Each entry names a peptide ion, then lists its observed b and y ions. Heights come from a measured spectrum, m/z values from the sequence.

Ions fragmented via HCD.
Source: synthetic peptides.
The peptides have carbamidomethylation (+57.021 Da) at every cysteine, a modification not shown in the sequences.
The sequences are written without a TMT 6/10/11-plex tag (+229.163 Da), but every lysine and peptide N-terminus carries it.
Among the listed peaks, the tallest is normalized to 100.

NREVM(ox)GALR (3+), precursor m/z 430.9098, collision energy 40
175.119,100% "y1"
250.661,36% "b2 2+"
288.203,12% "y2"
315.182,23% "b3 2+"
344.213,22% "b1"
359.240,13% "y3"
364.716,10% "b4 2+"
416.262,64% "y4"
438.234,3% "b5 2+"
466.745,10% "b6 2+"
502.263,3% "b7 2+"
563.297,4% "y5"
629.357,2% "b3"
728.425,10% "b4"

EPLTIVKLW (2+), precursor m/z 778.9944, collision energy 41
359.213,100% "b1"
456.266,12% "b2"
569.350,15% "b3"
620.407,18% "b7 2+"
670.397,39% "b4"
675.439,29% "y3"
774.508,23% "y4"
783.481,26% "b5"
887.592,9% "y5"
988.639,13% "y6"
1198.776,23% "y8"

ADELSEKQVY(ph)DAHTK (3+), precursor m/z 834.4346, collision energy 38
301.207,28% "b1"
307.695,7% "y3 2+"
343.213,5% "y4 2+"
376.276,73% "y1"
416.234,97% "b2"
477.323,98% "y2"
522.242,4% "y6 2+"
545.277,49% "b3"
614.382,39% "y3"
616.350,44% "b7 2+"
658.361,26% "b4"
680.380,76% "b8 2+"
685.419,100% "y4"
729.914,36% "b9 2+"
745.393,18% "b5"
800.446,20% "y5"
814.434,17% "y9 2+"
851.429,13% "b10 2+"
874.436,24% "b6"
878.955,3% "y10 2+"
908.942,63% "b11 2+"
922.471,8% "y11 2+"
944.461,16% "b12 2+"
979.013,7% "y12 2+"
1012.990,11% "b13 2+"
1043.476,17% "y6"
1063.514,3% "b14 2+"
1101.048,3% "y14 2+"
1142.544,10% "y7"

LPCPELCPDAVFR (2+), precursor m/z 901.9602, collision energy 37
175.119,19% "y1"
322.187,5% "y2"
343.254,100% "b1"
421.256,2% "y3"
440.307,3% "b2"
492.293,58% "y4"
600.338,11% "b3"
602.295,3% "y10 2+"
607.320,1% "y5"
682.310,1% "y11 2+"
704.373,15% "y6"
730.837,1% "y12 2+"
826.433,6% "b5"
864.403,8% "y7"
939.517,9% "b6"
977.487,14% "y8"
1099.548,6% "b7"
1106.530,3% "y9"
1203.583,27% "y10"
1311.627,5% "b9"
1363.613,4% "y11"
1382.665,2% "b10"
1460.666,58% "y12"
1628.801,2% "b12"

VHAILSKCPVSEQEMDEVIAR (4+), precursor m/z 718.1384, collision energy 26
175.119,9% "y1"
233.652,9% "b2 2+"
246.156,15% "y2"
269.171,17% "b3 2+"
325.713,26% "b4 2+"
359.240,23% "y3"
382.255,23% "b5 2+"
403.269,13% "b7 3+"
417.213,9% "y7 2+"
425.771,6% "b6 2+"
456.613,53% "b8 3+"
458.309,15% "y4"
466.298,6% "b2"
488.964,6% "b9 3+"
521.986,57% "b10 3+"
537.335,15% "b3"
545.763,9% "y9 2+"
550.997,21% "b11 3+"
587.351,21% "y5"
594.011,23% "b12 3+"
604.400,43% "b7 2+"
636.697,55% "b13 3+"
650.419,17% "b4"
679.712,100% "b14 3+"
684.415,49% "b8 2+"
702.378,77% "y6"
723.392,11% "b15 3+"
751.861,17% "y13 2+"
761.734,21% "b16 3+"
782.476,60% "b10 2+"
804.748,21% "b17 3+"
825.992,17% "b11 2+"
833.419,57% "y7"
837.771,9% "b18 3+"
890.513,36% "b12 2+"
954.542,11% "b13 2+"
962.461,40% "y8"
1019.064,21% "b14 2+"
1054.022,11% "y16 2+"
1090.520,15% "y9"
1110.564,6% "y17 2+"
1219.562,9% "y10"
1306.594,19% "y11"

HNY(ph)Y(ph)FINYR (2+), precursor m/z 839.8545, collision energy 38
175.119,83% "y1"
338.182,67% "y2"
367.229,80% "b1"
452.225,65% "y3"
481.272,38% "b2"
484.169,100% "b4 2+"
557.704,17% "b5 2+"
565.309,24% "y4"
671.267,3% "b7 2+"
712.378,15% "y5"
724.302,18% "b3"
955.407,9% "y6"
967.331,22% "b4"
1114.400,29% "b5"
1198.437,13% "y7"
1227.484,7% "b6"
1312.480,19% "y8"
1341.527,9% "b7"
1504.590,8% "b8"

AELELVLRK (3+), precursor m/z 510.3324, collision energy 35
266.692,2% "y2 2+"
301.207,7% "b1"
323.234,2% "y3 2+"
372.768,3% "y4 2+"
376.276,33% "y1"
429.310,100% "y5 2+"
430.250,17% "b2"
493.832,2% "y6 2+"
532.377,2% "y2"
543.334,17% "b3"
550.374,22% "y7 2+"
577.361,13% "b8 2+"
614.895,16% "y8 2+"
672.377,66% "b4"
744.529,1% "y4"
785.461,29% "b5"
884.529,9% "b6"
997.613,1% "b7"

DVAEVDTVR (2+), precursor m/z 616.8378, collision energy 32
175.119,44% "y1"
274.187,4% "y2"
345.197,26% "b1"
375.235,71% "y3"
444.266,14% "b2"
490.262,4% "y4"
515.303,16% "b3"
589.330,16% "y5"
644.345,54% "b4"
718.373,6% "y6"
743.414,19% "b5"
789.410,22% "y7"
858.441,100% "b6"
888.479,39% "y8"
959.488,32% "b7"
1058.557,12% "b8"

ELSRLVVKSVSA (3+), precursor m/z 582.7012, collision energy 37
177.087,55% "y2"
358.219,100% "b4 2+"
359.213,47% "b1"
414.761,11% "b5 2+"
464.295,17% "b6 2+"
472.297,30% "b2"
513.829,13% "b7 2+"
594.387,4% "y9 2+"
637.903,8% "y10 2+"
692.458,6% "b8 2+"
694.445,55% "y11 2+"
720.445,40% "y5"
735.974,8% "b9 2+"
785.508,4% "b10 2+"
819.514,30% "y6"
918.582,13% "y7"
1026.651,6% "b7"
1031.666,13% "y8"

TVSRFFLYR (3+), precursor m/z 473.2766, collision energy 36
175.119,100% "y1"
331.218,40% "b1"
337.213,41% "b4 2+"
338.182,35% "y2"
410.748,17% "b5 2+"
430.286,55% "b2"
451.266,66% "y3"
484.282,58% "b6 2+"
494.772,11% "y7 2+"
517.318,31% "b3"
540.824,49% "b7 2+"
544.306,22% "y8 2+"
598.335,97% "y4"
622.355,33% "b8 2+"
745.403,93% "y5"
967.556,8% "b6"
1080.640,3% "b7"
1087.605,6% "y8"

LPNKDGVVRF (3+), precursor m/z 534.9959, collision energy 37
166.086,4% "y1"
322.187,2% "y2"
343.254,43% "b1"
421.256,2% "y3"
456.308,4% "b4 2+"
513.821,57% "b5 2+"
525.319,2% "y7 2+"
542.332,41% "b6 2+"
577.346,61% "y5"
582.340,4% "y8 2+"
591.866,46% "b7 2+"
630.867,100% "y9 2+"
641.400,20% "b8 2+"
692.373,4% "y6"
1260.726,2% "y9"

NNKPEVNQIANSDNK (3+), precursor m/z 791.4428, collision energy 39
344.213,12% "b1"
376.276,22% "y1"
408.261,21% "b3 2+"
456.787,3% "b4 2+"
458.256,8% "b2"
490.319,62% "y2"
521.308,64% "b5 2+"
570.843,20% "b6 2+"
605.346,19% "y3"
627.864,71% "b7 2+"
691.893,100% "b8 2+"
692.378,79% "y4"
748.435,27% "b9 2+"
783.954,17% "b10 2+"
806.421,32% "y5"
815.514,18% "b3"
877.458,55% "y6"
884.491,4% "b12 2+"
990.542,15% "y7"
1041.609,9% "b5"
1232.643,7% "y9"
1254.721,9% "b7"
1382.779,5% "b8"